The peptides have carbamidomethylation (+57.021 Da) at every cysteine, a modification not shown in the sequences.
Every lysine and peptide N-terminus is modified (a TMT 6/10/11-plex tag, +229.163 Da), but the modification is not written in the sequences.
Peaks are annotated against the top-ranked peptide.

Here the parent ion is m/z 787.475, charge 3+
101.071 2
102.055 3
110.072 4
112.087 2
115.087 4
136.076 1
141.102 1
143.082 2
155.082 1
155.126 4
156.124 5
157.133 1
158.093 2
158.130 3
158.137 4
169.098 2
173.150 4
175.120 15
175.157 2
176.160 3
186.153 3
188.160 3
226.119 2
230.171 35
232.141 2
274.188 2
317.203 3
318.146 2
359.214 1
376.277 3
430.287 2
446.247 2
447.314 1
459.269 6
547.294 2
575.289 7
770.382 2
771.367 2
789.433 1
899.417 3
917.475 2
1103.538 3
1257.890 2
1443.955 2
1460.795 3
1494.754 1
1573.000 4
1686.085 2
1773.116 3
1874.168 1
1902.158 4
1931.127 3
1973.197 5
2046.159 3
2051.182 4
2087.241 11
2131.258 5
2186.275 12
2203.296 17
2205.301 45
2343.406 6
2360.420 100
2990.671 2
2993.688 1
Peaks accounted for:
175.12  y1
274.19  y2
459.27  y4
917.48  y8
1103.54  y10
1460.80  y11
1931.13  y13
317.20  b1
430.29  b2
1257.89  b5
1443.96  b7
1573.00  b8
1686.09  b9
1773.12  b10
1902.16  b11
1973.20  b12
2087.24  b13
158.09  y1-NH3
1874.17  a11
2360.42  precursor
102.06  imm(E)
112.09  imm(R-NH3)
230.17  tag ion
Candidate peptides: {"SLKIKGEELSEANVR": 0.99}
Mods: only the fixed ones; Molecular formula: C95[13C]12H185N24[15N]3O31; Calculated monoisotopic mass: 2359.4043 Da; Bond coverage: 12 of 14; Protein: Dynactin subunit 1 (DCTN1, Q14203); Location: 958-972; Organism: Homo sapiens; Observed mass: 2359.403 Da

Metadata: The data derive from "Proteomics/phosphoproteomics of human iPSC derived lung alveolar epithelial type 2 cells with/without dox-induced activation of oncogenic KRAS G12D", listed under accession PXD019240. The sample material stems from Homo sapiens. Recorded for this sample: strain: iPSC line with NKX2-1 GFP and SFTPC tdTomato reporters; material: iPSC-derived alveolar epithelial type 2 cells; genotype: doxycycline-inducible KRAS G12D in AAVS1; extract: whole proteome; tmt mix: doxycycline vs vehicle. Digestion was done with trypsin. Instrument used: Q Exactive HF-X. Where isotope peaks gave a fragment's charge, it was converted to its singly charged m/z.